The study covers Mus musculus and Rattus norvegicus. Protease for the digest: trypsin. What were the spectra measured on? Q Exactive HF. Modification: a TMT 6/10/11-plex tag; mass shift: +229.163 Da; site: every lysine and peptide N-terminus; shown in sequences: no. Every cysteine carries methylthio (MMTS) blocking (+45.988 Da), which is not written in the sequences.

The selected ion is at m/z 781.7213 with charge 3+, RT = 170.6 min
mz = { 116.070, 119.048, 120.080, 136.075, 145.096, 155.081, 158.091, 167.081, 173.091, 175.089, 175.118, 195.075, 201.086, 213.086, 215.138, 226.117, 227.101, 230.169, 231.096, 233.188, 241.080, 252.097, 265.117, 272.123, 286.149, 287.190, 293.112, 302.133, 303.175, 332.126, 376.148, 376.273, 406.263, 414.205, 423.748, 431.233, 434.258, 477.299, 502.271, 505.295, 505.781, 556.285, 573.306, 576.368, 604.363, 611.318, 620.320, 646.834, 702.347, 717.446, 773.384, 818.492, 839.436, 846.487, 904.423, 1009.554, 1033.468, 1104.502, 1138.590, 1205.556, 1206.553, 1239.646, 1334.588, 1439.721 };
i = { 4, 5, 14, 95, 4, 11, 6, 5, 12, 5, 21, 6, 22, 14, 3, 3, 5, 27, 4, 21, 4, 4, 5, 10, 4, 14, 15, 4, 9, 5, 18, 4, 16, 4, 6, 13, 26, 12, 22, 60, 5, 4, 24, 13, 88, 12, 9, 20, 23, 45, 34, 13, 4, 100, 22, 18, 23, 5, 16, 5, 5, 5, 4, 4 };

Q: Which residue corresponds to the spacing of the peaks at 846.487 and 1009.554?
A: Peak-to-peak difference 163.067; matches tyrosine (Y), residue mass 163.063.

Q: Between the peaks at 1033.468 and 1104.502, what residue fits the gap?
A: It works out to 71.034, which fits alanine (A) (residue mass 71.037).

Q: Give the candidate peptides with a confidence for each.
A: GFAVLEYETAEMAEAAQQR [99%]

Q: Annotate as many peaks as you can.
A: 846.487 b6, 136.075 imm Y, 604.363 b4, 505.295 b3, 717.446 b5, 773.384 y7, 230.169 intact tag, 434.258 b2, 573.306 y5, 702.347 y6, 1033.468 y9, 502.271 y4, 201.086 AE internal, 904.423 y8, 175.118 y1, 1009.554 b7, 1138.590 b8, 406.263 a2, 293.112 EY internal, 213.086 ET-H2O internal, 287.190 b1, 120.080 imm F, 431.233 y3, 818.492 a6, 576.368 a4, 173.091 TA internal, 477.299 a3, 155.081 TA-H2O internal, 272.123 AEA internal, 303.175 y2, 158.091 y1-NH3, 1206.553 y11+i, 332.126 AEM internal, 1205.556 y11, 265.117 EY-CO internal, 1104.502 y10, 1239.646 b9, 302.133 ETA internal, 1334.588 y12, 145.096 TA-CO internal, 286.149 y2-NH3, 1439.721 b11, 414.205 y3-NH3, 231.096 ET internal, 556.285 y5-NH3

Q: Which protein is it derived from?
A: Ribonucleoprotein PTB-binding 1 (Raver1, Q5XI28, Rattus norvegicus), residues 263 to 281 (other genes whose proteins hold it: 1).